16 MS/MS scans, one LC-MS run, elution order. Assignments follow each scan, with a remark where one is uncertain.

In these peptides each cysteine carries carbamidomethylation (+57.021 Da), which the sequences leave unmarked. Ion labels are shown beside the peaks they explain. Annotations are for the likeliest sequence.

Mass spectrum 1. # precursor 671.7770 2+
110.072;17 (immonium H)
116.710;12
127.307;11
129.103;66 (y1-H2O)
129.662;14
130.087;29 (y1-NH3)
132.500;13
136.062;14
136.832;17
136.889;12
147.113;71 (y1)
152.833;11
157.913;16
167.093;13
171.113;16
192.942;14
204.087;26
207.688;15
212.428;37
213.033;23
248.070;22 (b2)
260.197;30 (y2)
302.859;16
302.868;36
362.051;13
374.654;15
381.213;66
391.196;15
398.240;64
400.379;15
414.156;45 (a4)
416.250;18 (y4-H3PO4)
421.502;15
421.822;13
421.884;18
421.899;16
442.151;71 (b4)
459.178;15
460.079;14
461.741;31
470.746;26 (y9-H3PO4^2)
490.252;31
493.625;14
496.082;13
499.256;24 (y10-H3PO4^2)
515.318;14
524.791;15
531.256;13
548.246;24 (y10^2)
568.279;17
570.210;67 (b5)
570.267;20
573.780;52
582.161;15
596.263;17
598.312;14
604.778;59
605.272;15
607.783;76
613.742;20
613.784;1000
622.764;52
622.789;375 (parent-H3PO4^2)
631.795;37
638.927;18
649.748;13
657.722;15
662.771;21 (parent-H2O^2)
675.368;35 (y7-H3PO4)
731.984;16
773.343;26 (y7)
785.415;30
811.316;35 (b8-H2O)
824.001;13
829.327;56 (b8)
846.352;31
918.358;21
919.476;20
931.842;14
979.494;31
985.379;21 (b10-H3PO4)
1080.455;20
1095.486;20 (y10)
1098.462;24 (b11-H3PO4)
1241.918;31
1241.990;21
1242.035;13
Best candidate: SCGHQTSAS[+79.9663]SLK - 0.50; or SCGHQTSASS[+79.9663]LK - 0.45
The site of the modification is ambiguous.

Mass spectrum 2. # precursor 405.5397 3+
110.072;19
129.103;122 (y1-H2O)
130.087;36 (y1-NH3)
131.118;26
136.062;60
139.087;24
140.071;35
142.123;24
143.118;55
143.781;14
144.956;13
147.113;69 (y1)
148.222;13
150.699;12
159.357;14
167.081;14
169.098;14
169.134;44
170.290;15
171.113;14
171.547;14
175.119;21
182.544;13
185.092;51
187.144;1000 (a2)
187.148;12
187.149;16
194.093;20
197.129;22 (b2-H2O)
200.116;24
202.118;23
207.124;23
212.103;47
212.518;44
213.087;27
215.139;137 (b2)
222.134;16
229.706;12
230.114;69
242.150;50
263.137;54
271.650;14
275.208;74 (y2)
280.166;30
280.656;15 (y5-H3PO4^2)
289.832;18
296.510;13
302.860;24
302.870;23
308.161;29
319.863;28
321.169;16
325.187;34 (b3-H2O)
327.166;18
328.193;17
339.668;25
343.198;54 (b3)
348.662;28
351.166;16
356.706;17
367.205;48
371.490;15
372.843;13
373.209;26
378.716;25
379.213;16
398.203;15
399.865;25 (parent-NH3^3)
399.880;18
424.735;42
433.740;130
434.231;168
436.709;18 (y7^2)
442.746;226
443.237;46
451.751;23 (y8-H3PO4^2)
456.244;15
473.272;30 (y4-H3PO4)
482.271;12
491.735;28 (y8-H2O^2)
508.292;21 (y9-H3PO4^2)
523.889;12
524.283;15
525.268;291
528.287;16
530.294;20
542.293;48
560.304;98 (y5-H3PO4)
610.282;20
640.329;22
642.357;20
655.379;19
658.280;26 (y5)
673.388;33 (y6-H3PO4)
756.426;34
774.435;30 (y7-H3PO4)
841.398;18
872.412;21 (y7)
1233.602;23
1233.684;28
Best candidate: TLQTLSS[+79.9663]EKK - 0.60; or TLQTLS[+79.9663]SEKK - 0.40
The site of the modification is ambiguous.

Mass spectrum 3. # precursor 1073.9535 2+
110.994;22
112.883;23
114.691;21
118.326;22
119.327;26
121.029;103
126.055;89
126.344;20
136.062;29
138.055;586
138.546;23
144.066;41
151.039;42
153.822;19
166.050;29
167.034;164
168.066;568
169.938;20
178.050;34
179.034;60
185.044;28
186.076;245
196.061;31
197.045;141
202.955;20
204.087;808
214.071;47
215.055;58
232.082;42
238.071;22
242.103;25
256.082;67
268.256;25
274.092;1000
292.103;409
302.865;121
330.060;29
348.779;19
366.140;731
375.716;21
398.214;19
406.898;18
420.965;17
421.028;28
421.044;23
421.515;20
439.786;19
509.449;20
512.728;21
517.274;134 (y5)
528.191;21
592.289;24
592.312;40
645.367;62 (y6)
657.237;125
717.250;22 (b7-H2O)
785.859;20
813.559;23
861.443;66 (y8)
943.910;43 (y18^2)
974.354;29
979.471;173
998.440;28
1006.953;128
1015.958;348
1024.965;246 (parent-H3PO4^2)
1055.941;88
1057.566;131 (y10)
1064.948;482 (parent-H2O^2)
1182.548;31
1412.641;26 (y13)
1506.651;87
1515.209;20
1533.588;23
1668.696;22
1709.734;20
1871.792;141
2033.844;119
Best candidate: EMSGSNETSS[+79.9663]PVSEKPSASR - 0.55; or EMSGSNETS[+79.9663]SPVSEKPSASR - 0.15; or EMSGSNET[+79.9663]SSPVSEKPSASR - 0.15
The site of the modification is ambiguous.

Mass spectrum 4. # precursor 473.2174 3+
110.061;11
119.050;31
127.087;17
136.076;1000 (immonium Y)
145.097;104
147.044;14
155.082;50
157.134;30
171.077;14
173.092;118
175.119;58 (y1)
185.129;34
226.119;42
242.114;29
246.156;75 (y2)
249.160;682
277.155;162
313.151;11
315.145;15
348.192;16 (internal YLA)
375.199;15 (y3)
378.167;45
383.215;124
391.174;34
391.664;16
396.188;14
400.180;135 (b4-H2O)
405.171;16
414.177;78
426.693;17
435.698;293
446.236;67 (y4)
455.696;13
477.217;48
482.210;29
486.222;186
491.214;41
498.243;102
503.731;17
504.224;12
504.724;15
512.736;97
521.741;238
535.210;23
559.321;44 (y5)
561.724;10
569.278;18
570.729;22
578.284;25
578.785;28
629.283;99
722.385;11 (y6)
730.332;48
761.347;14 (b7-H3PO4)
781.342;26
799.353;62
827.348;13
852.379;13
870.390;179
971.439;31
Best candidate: SKSDT[+79.9663]PYLAEAR - 0.55; or SKS[+79.9663]DTPYLAEAR - 0.20; or S[+79.9663]KSDTPYLAEAR - 0.20
The site of the modification is ambiguous.

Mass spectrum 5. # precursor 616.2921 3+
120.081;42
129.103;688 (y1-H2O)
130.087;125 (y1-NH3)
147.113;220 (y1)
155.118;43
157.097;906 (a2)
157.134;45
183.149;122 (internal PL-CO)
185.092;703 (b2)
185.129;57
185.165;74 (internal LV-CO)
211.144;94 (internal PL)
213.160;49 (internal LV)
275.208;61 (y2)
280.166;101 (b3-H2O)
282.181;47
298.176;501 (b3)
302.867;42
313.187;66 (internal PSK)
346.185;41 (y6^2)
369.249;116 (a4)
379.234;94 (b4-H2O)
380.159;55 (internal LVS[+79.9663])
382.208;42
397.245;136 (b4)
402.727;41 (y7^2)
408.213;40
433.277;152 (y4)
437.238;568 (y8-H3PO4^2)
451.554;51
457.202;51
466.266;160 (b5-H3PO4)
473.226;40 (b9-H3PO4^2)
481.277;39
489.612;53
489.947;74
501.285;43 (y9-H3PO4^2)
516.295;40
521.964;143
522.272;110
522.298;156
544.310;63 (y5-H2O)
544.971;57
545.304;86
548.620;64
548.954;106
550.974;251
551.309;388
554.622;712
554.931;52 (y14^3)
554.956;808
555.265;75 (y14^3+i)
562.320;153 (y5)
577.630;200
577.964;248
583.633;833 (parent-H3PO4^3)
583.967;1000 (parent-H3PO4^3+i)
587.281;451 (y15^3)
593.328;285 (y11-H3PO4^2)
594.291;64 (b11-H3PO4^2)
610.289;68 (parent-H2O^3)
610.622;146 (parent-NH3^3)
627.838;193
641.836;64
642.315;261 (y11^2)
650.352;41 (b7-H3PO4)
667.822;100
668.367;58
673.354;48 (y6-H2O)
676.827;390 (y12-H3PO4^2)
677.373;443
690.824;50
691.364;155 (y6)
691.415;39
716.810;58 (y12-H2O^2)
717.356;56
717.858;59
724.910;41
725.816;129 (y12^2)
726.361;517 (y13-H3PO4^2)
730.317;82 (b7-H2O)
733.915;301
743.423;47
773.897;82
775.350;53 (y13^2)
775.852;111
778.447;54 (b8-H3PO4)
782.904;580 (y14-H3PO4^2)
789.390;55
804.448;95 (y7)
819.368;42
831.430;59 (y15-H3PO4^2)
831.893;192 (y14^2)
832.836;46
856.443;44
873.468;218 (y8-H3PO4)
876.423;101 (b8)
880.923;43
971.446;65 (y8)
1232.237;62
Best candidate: SPLVS[+79.9663]PSKS[+79.9663]LEEGTKK - 0.99
Formula: C73H129N19O32P2

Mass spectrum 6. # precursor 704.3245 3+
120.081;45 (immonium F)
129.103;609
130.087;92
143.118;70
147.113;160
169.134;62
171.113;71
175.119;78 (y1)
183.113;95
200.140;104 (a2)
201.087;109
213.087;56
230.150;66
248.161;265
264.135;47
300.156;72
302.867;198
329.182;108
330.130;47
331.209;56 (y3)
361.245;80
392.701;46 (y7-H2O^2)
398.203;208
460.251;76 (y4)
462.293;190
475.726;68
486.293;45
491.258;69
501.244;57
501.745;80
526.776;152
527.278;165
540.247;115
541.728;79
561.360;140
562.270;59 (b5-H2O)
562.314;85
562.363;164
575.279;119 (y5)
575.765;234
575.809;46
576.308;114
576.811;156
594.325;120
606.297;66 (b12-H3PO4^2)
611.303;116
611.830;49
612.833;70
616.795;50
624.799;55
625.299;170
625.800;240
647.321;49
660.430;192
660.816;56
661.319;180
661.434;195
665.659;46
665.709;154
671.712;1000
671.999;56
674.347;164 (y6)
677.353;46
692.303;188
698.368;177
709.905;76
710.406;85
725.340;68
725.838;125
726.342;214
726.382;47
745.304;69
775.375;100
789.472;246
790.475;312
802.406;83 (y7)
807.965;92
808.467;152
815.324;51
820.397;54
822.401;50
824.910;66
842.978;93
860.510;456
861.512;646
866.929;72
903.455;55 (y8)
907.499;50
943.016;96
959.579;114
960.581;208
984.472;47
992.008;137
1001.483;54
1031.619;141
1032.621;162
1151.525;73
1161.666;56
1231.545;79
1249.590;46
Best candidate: NLHQSGFS[+79.9663]LSGTQVDEGVR - 0.40; or NLHQSGFSLS[+79.9663]GTQVDEGVR - 0.25; or NLHQS[+79.9663]GFSLSGTQVDEGVR - 0.20
The site of the modification is ambiguous.

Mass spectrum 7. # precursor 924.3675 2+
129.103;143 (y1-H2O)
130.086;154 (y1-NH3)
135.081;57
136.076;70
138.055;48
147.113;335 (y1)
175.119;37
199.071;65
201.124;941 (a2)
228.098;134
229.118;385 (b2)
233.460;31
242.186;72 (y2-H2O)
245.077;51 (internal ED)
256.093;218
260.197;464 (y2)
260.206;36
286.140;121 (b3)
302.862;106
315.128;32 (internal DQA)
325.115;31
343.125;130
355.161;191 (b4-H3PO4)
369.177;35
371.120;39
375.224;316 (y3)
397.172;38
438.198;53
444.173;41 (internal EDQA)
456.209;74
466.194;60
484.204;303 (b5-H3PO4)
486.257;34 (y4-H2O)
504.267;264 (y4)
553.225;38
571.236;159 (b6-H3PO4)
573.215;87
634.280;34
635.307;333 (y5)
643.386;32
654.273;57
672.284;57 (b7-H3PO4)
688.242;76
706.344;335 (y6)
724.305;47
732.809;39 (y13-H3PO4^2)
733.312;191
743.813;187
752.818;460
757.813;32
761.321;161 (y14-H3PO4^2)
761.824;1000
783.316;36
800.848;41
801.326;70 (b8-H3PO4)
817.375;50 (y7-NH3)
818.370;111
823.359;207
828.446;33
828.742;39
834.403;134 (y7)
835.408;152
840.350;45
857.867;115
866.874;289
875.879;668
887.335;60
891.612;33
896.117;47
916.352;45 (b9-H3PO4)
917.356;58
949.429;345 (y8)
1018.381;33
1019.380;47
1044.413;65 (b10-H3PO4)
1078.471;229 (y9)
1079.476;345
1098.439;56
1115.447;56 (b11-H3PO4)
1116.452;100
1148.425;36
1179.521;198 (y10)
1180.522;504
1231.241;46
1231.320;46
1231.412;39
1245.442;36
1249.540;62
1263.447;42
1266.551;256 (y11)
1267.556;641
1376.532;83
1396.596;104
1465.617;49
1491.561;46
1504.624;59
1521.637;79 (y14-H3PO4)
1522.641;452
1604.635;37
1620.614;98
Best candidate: DIGS[+79.9663]ESTEDQAMEDIK - 0.98
Formula: C70H115N18O36PS

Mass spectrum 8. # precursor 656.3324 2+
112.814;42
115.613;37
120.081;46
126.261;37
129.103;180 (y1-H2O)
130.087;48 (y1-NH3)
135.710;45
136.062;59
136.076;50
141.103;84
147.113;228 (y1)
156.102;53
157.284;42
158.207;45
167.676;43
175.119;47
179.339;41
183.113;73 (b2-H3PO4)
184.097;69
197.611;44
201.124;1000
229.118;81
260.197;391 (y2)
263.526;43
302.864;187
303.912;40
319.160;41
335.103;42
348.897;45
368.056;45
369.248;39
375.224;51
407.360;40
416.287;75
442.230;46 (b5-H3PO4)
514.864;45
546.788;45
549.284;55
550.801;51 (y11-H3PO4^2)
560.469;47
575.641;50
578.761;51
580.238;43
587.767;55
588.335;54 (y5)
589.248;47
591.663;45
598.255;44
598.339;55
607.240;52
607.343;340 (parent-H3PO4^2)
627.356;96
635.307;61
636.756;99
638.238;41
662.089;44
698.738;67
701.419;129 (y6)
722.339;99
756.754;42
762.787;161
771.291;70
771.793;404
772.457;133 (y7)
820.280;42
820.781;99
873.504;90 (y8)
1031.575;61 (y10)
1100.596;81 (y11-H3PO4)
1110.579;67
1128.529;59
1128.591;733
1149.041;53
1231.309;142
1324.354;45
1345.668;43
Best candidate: IS[+79.9663]GTTALQEALK - 0.55; or ISGT[+79.9663]TALQEALK - 0.40
The site of the modification is ambiguous.

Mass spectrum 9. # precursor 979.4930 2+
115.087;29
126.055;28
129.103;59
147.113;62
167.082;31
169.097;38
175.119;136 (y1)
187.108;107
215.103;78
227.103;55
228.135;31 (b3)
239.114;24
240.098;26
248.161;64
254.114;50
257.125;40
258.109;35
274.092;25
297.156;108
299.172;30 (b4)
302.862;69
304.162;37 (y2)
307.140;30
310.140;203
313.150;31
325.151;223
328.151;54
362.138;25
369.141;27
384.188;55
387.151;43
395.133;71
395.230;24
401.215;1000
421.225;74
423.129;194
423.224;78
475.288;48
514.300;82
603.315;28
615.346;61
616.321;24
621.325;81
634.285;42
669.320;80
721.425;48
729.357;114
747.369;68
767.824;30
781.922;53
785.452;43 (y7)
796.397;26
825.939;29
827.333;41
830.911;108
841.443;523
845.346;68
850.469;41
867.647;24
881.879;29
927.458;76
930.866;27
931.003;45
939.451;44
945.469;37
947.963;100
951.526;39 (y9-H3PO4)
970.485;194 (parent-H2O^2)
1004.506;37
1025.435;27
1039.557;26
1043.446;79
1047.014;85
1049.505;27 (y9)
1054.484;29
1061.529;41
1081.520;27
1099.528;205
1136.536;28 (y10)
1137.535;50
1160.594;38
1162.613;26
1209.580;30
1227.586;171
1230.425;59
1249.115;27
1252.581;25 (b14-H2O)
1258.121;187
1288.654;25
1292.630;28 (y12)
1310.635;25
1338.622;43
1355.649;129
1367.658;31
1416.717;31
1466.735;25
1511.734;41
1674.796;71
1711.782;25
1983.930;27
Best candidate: LGGAPAAQGVSPS[+79.9663]PSAILER - 0.80; or LGGAPAAQGVS[+79.9663]PSPSAILER - 0.10
The site of the modification is ambiguous.

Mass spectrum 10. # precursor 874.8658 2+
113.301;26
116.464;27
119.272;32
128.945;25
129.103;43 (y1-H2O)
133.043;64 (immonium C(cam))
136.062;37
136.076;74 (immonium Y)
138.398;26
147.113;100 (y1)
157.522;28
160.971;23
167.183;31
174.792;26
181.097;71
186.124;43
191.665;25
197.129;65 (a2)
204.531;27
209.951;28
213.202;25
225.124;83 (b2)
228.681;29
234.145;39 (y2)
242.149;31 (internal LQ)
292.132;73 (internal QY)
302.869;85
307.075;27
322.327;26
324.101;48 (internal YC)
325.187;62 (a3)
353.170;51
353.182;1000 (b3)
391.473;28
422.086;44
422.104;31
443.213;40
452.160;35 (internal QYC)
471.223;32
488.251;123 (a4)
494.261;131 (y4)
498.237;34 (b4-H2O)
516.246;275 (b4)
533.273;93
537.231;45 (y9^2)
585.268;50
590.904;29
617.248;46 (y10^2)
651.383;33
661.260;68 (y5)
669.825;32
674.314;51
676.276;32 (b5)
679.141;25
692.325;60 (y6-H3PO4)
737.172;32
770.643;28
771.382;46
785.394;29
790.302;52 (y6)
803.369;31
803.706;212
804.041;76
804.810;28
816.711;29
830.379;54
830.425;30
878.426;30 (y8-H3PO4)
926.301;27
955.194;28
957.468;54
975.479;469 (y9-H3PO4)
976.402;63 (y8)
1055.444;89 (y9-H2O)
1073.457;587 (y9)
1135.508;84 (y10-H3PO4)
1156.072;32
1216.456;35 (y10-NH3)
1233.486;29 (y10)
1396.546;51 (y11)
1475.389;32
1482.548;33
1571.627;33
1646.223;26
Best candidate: [-17.0265]-QLQYCPSVES[+79.9663]PYSK - 0.99
Formula: C74H110N17O28PS

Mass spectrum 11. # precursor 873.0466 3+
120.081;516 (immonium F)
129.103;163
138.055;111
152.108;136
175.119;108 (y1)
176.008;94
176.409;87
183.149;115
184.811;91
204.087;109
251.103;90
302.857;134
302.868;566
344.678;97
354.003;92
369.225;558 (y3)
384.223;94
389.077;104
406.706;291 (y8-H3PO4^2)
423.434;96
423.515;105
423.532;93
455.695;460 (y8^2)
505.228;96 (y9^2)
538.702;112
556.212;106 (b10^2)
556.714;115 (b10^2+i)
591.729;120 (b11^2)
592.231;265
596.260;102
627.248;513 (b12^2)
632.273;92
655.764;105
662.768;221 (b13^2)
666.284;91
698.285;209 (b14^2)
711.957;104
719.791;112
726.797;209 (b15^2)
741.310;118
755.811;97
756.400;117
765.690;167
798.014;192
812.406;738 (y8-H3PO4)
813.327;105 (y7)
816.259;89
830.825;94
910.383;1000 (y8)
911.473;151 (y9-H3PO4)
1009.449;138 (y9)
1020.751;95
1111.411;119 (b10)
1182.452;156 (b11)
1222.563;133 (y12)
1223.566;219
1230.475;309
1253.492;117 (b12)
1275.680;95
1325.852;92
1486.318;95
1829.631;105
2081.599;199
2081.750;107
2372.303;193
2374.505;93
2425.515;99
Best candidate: SHSFDM[+15.9949]GDFAAAAAGGVVPGGYS[+79.9663]PPR - 0.90
Formula: C111H162N31O39PS

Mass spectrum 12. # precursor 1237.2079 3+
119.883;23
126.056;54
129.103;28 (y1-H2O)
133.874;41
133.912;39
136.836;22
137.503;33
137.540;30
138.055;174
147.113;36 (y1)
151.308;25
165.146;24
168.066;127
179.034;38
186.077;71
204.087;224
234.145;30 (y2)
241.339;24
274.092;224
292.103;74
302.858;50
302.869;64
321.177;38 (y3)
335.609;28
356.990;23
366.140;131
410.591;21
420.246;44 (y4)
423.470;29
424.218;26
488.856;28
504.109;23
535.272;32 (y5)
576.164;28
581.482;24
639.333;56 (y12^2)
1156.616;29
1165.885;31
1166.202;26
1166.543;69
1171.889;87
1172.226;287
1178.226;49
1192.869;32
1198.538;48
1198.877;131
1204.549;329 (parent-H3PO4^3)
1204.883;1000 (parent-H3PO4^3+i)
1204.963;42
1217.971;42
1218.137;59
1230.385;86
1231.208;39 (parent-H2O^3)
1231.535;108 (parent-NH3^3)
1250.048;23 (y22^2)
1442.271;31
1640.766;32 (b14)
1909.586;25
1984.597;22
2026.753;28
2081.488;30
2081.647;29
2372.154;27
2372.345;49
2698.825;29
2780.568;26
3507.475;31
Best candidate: DRWPEVSPEDTQSLSLS[+79.9663]EES[+79.9663]PSKETSLDVSSK - 0.25; or DRWPEVSPEDTQSLS[+79.9663]LSEES[+79.9663]PSKETSLDVSSK - 0.25; or DRWPEVS[+79.9663]PEDTQSLSLSEES[+79.9663]PSKETSLDVSSK - 0.05; or anything else - 0.45
The site of the modification is ambiguous.

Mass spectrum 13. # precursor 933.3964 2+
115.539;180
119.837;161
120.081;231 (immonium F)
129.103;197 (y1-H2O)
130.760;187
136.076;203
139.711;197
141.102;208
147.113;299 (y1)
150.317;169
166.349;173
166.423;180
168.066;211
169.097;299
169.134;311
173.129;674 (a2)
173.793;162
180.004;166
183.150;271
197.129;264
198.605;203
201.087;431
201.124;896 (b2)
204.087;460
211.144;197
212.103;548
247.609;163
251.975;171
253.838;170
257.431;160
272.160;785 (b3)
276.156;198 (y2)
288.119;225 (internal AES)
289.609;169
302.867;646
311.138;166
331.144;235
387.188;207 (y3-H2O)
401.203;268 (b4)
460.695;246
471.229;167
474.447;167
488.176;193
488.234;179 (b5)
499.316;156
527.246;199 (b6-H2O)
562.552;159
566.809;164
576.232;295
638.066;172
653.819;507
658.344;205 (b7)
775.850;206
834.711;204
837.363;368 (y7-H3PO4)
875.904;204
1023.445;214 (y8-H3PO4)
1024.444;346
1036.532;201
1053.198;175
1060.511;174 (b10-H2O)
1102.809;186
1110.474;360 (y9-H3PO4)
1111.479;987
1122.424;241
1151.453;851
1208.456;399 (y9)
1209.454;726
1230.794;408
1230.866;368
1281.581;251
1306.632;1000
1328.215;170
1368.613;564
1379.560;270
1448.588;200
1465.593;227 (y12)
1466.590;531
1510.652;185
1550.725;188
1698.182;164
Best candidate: SLAESGLSWFS[+79.9663]ESEEK - 0.60; or SLAESGLSWFSES[+79.9663]EEK - 0.40
The site of the modification is ambiguous.

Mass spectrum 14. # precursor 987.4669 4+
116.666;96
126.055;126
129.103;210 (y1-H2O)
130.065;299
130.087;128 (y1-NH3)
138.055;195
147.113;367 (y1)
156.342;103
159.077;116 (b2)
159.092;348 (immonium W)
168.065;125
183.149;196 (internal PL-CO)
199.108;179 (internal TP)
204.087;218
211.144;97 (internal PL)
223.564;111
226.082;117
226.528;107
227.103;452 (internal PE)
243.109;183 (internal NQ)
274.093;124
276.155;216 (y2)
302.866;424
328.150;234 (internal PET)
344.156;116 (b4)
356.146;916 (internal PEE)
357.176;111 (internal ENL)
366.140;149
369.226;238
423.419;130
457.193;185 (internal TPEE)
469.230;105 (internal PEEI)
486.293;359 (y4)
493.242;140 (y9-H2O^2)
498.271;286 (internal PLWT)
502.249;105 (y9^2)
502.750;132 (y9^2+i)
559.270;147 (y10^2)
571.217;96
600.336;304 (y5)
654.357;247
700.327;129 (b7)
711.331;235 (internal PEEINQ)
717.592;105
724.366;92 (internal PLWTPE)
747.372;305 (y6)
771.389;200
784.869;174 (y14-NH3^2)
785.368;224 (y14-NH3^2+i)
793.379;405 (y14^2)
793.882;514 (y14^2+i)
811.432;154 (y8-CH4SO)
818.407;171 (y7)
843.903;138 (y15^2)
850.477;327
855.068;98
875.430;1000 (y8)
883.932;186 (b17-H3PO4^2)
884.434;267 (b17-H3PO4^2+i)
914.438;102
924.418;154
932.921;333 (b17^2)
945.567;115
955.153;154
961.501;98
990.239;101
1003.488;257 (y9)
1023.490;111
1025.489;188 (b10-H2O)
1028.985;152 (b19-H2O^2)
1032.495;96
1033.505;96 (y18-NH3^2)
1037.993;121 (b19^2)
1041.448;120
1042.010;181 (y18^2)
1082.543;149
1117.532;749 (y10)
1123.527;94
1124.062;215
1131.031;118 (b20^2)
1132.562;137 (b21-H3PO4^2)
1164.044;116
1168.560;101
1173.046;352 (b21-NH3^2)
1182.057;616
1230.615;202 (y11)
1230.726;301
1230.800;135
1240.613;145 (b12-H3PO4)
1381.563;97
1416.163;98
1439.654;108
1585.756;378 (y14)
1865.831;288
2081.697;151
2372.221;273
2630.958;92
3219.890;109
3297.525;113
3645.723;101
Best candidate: SAGQENLETLKS[+79.9663]PETQAPLWTPEEINQGAM[+15.9949]NPLEK - 0.50; or SAGQENLET[+79.9663]LKSPETQAPLWTPEEINQGAM[+15.9949]NPLEK - 0.40
The site of the modification is ambiguous.

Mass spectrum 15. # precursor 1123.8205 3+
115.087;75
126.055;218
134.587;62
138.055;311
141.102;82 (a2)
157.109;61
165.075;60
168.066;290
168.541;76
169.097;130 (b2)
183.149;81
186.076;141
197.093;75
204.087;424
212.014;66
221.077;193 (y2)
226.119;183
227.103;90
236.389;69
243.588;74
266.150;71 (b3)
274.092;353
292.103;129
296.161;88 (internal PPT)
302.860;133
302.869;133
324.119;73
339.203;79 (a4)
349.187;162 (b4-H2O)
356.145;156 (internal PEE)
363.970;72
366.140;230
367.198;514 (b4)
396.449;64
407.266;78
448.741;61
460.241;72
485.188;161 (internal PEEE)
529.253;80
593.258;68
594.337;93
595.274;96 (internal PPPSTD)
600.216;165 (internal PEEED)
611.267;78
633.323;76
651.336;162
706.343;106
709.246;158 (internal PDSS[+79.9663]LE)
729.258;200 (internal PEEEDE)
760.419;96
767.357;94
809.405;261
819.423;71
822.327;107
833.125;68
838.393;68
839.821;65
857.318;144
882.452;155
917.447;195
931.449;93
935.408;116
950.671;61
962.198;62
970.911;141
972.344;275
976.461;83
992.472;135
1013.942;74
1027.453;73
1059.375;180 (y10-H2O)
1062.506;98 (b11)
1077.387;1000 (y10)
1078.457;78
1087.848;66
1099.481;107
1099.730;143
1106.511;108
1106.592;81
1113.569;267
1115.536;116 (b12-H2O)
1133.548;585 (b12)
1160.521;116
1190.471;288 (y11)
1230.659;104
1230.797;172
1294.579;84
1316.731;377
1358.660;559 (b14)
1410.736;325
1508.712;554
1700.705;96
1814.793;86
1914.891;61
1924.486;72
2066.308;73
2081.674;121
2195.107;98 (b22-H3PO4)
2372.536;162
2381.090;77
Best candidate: APPTPPPSTDTAPQPDSS[+79.9663]LEILPEEEDEGADS - 0.50; or APPTPPPSTDTAPQPDS[+79.9663]SLEILPEEEDEGADS - 0.40
The site of the modification is ambiguous.

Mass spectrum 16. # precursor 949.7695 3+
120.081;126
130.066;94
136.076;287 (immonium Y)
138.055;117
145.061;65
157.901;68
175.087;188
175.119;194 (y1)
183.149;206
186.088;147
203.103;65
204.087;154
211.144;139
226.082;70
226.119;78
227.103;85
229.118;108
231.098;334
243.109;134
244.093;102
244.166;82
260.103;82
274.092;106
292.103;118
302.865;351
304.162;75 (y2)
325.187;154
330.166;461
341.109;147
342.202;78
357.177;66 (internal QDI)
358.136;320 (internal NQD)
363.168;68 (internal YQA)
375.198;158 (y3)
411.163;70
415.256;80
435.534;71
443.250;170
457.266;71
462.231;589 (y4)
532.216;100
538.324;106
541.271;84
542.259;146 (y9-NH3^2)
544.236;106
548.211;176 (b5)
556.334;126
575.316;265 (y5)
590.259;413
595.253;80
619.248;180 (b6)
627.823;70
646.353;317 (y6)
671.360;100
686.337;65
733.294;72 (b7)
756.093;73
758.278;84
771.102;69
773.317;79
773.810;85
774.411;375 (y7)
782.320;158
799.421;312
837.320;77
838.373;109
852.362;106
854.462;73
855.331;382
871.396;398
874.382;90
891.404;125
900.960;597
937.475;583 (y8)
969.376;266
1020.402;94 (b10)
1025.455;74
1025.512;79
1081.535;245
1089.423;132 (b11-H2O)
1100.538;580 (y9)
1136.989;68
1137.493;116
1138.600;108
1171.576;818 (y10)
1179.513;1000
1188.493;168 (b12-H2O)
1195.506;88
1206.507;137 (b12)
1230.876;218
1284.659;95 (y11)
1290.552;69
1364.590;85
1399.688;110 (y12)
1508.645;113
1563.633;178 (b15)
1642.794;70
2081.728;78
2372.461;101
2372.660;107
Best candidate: S[+79.9663]PSPVANTDASVNQDIAYYQALSAER - 0.55; or SPS[+79.9663]PVANTDASVNQDIAYYQALSAER - 0.40
The site of the modification is ambiguous.

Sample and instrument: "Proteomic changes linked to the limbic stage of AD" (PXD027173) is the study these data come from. The sample comes from Homo sapiens. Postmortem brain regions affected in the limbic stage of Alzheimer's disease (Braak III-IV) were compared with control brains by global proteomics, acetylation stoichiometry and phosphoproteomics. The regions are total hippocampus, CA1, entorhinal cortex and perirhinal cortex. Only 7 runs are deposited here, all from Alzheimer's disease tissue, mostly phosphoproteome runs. The sample: material: brain tissue, entorhinal cortex; clinical group: Alzheimer's disease (Braak stage III-IV); extract: Fe(III)-IMAC phosphopeptide enrichment. Digestion: trypsin. Instrument = Q Exactive HF; fragmentation = HCD.